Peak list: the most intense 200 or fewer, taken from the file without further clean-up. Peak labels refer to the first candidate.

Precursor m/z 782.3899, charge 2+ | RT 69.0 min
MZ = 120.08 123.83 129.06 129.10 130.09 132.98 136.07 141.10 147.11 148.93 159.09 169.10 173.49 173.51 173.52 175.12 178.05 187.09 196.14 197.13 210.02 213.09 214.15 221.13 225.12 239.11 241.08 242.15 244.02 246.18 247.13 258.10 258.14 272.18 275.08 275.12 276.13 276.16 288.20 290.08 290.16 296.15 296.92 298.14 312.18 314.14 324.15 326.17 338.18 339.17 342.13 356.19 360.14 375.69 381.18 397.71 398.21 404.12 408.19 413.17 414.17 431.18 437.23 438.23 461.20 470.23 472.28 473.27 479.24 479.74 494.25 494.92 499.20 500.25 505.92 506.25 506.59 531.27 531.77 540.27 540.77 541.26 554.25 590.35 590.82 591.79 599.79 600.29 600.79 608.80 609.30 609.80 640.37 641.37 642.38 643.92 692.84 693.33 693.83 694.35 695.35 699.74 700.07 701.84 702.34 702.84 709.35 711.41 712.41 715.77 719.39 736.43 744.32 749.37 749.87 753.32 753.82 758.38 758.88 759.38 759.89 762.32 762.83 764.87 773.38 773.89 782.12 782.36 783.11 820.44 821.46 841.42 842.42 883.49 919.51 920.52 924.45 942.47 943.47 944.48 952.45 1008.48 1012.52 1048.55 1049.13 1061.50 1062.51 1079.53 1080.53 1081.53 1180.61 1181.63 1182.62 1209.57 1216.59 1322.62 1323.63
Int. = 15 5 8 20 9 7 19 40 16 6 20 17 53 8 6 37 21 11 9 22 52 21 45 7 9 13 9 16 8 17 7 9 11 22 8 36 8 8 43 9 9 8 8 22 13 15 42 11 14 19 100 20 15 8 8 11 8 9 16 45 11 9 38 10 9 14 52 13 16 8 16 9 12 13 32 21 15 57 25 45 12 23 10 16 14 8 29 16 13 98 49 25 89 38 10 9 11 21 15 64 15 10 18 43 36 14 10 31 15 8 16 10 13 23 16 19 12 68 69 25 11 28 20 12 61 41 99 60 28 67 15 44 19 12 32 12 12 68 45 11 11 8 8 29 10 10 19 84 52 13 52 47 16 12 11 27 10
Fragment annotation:
| m/z | ion |
|---|---|
| 129.10 | y1-H2O |
| 130.09 | y1-NH3 |
| 147.11 | y1 |
| 214.15 | a2 |
| 225.12 | b2-NH3 |
| 242.15 | b2 |
| 246.18 | y2 |
| 339.17 | b3-NH3 |
| 356.19 | b3 |
| 499.20 | b4-NH3 |
| 590.35 | y6 |
| 709.35 | y13-H2O 2+ |
| 719.39 | y7 |
| 773.38 | parent-H2O 2+ |
| 773.89 | parent-H2O 2+ M+1 |
| 820.44 | y8 |
| 919.51 | y9 |
| 920.52 | y9 M+1 |
| 1048.55 | y10 |
| 1322.62 | y12 |
| 1323.63 | y12 M+1 |
Peptide candidates: {"QINC(cam)EVTESSGIVK": 0.99}
Mods: carbamidomethylation on C4
Formula: C64H110N18O25S
Calculated mass: 1562.7610 Da
Mass error: +2.7 ppm
Share of listed intensity explained: 14%
Neutral mass: 1562.765 Da

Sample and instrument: The sample material stems from Mus musculus. The peptides come from proteins digested with trypsin. Mass spectrometer Orbitrap Fusion Lumos, fragmentation HCD.